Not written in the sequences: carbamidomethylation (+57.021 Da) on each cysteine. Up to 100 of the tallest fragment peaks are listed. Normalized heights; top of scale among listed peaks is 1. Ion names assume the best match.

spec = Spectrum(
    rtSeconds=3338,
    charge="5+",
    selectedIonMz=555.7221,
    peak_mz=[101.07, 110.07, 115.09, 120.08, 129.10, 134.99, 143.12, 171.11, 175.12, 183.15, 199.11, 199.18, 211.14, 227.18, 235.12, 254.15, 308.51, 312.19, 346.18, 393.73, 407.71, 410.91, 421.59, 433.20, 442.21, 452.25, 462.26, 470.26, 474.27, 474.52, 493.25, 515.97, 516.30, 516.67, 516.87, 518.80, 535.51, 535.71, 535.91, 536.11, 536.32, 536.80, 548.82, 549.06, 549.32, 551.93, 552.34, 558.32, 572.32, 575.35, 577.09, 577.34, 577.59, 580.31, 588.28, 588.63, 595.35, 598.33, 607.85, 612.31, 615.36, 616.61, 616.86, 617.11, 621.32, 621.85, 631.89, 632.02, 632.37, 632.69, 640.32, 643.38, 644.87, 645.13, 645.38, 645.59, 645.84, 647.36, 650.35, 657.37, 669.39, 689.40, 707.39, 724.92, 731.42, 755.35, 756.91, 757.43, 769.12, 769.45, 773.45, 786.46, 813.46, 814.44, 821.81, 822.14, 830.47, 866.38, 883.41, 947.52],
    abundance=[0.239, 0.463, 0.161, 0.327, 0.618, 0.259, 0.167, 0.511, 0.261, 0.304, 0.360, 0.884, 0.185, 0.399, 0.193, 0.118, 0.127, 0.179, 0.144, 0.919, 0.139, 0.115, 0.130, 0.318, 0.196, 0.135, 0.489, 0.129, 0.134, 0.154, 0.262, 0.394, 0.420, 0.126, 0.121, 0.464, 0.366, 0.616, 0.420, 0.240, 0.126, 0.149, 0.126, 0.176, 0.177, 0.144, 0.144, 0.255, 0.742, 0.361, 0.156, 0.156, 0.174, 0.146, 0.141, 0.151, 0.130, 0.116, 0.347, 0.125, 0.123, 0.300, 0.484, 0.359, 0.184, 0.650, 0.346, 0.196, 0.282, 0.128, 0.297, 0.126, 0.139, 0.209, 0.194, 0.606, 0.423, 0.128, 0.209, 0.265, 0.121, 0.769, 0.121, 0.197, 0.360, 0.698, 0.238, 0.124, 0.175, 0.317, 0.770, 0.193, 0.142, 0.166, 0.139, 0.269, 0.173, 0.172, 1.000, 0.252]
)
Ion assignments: 110.07 -> imm. H; 171.11 -> a2; 175.12 -> y1; 199.11 -> b2; 308.51 -> y8^3; 312.19 -> b3; 393.73 -> y7^2; 421.59 -> y11^3; 452.25 -> b5-H2O; 462.26 -> y8^2; 470.26 -> b5; 515.97 -> y14^3; 516.30 -> y14^3+i; 518.80 -> y9^2; 535.51 -> y25^5; 535.71 -> y25^5+i; 535.91 -> y25^5+2i; 536.11 -> y25^5+3i; 575.35 -> y10^2; 615.36 -> b12^2; 631.89 -> y11^2; 632.02 -> y17^3; 689.40 -> y6; 724.92 -> y13^2; 731.42 -> y20^3; 756.91 -> b15^2; 769.12 -> y21^3; 769.45 -> y21^3+i; 773.45 -> y14^2; 786.46 -> y7; 813.46 -> b16^2; 821.81 -> y23^3; 822.14 -> y23^3+i; 830.47 -> y15^2; 947.52 -> y17^2
Top hit: TPLSALGLKPHNPADILLHPTGVTRR [near certain]
Mass error: +0.9 ppm
Matched intensity: 41%
Backbone bonds with an ion: 16 of 25
Measured neutral mass: 2773.574 Da

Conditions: The sample originates from Homo sapiens. Sample details: run type: fraction series; material: ureter tissue; clinical group: healthy; extract: whole tissue protein extract, OFFGel isoelectric focusing prefractionation, tryptic digest; method: Q Exactive, 120 min reversed-phase gradient, DDA; fraction: OFFGel fraction 6. Fragment ions were generated by HCD.